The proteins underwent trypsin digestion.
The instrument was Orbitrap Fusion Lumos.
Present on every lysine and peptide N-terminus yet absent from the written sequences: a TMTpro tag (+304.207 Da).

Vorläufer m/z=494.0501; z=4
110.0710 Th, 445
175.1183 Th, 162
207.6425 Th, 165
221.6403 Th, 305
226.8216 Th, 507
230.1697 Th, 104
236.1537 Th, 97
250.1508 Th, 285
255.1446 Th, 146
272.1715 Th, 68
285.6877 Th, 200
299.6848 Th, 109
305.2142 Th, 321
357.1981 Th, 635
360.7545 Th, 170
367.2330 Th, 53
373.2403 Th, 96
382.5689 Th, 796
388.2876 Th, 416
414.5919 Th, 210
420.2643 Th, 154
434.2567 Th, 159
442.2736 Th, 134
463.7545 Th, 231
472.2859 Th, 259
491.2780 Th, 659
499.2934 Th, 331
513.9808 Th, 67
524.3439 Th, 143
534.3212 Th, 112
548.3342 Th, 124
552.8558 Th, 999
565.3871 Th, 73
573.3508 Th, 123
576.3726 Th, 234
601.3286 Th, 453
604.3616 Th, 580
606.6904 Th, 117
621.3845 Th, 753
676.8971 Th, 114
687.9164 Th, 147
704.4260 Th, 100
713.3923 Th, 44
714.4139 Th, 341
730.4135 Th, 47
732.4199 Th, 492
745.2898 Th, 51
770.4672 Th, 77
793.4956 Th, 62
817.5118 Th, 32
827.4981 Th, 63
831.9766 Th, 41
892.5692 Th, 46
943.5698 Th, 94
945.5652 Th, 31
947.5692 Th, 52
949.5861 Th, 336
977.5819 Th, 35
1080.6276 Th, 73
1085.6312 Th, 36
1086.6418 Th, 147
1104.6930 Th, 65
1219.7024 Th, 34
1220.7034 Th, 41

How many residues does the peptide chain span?
A total of 12 residues.

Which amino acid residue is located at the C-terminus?
Arginine, written R.

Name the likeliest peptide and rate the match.
EGLQHGVLDKLR (prob. 0.98)

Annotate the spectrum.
[(110.0710, "immonium H"), (175.1183, "y1"), (305.2142, "cleaved tag"), (360.7545, "y3++"), (414.5919, "y8+++"), (434.2567, "b1"), (463.7545, "b6++"), (491.2780, "b2"), (513.9808, "y11+++"), (524.3439, "y6++"), (548.3342, "int(DK)"), (552.8558, "y7++"), (576.3726, "a3"), (604.3616, "b3"), (621.3845, "y8++"), (676.8971, "y9-NH3++"), (704.4260, "a4"), (714.4139, "b4-H2O"), (732.4199, "b4"), (770.4672, "y11++")]
Likely co-fragmented peptide: HGVDKLLEVTPR, 4+, precursor 493.80. Ions: y2 272.1715, y4 472.2859, b2 499.2934, y5 601.3286, b4 713.3923, y7 827.4981